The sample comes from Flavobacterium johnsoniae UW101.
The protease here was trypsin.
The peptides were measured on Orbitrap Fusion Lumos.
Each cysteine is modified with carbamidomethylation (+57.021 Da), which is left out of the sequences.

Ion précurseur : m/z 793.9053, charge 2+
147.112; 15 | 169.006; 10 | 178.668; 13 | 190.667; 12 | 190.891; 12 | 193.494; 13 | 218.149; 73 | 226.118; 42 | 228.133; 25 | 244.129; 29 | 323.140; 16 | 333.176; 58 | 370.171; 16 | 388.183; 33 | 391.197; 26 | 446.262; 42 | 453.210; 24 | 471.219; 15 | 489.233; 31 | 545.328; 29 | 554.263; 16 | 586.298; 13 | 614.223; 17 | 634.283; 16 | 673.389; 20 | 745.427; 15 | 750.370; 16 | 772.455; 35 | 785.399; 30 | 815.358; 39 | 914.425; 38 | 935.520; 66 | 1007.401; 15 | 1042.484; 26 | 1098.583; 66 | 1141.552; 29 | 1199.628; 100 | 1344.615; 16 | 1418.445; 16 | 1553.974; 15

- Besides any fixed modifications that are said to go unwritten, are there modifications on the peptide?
  No, there is none to report.

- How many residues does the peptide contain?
  The peptide is 14 residues long.

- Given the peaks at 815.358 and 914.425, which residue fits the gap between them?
  Delta = 99.067; match: valine (V) (residue mass 99.068).

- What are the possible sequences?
  SGDKTYYVQVIDAK (very high)

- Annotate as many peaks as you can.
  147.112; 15 y1 | 169.006; 10 ? | 178.668; 13 ? | 190.667; 12 ? | 190.891; 12 ? | 193.494; 13 ? | 218.149; 73 y2 | 226.118; 42 ? | 228.133; 25 internal-VQ | 244.129; 29 internal-DK | 323.140; 16 ? | 333.176; 58 y3 | 370.171; 16 b4-H2O | 388.183; 33 b4 | 391.197; 26 internal-YVQ | 446.262; 42 y4 | 453.210; 24 ? | 471.219; 15 b5-H2O | 489.233; 31 b5 | 545.328; 29 y5 | 554.263; 16 internal-YYVQ | 586.298; 13 ? | 614.223; 17 ? | 634.283; 16 b6-H2O | 673.389; 20 y6 | 745.427; 15 ? | 750.370; 16 ? | 772.455; 35 y7 | 785.399; 30 prec-NH3(2+) | 815.358; 39 b7 | 914.425; 38 b8 | 935.520; 66 y8 | 1007.401; 15 ? | 1042.484; 26 b9 | 1098.583; 66 y9 | 1141.552; 29 b10 | 1199.628; 100 y10 | 1344.615; 16 ? | 1418.445; 16 ? | 1553.974; 15 ?

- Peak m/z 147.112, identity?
  For m/z 147.112, the assignment is y1: the last residue (K), charge 1+.

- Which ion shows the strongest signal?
  The peak at m/z 1199.628 is assigned to y10, which represents the last 10 residues (TYYVQVIDAK), charge 1+.

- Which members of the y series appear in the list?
  y1, y2, y3, y4, y5, y6, y7, y8, y9 and y10.

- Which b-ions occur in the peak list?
  b4, b5, b7, b8, b9 and b10.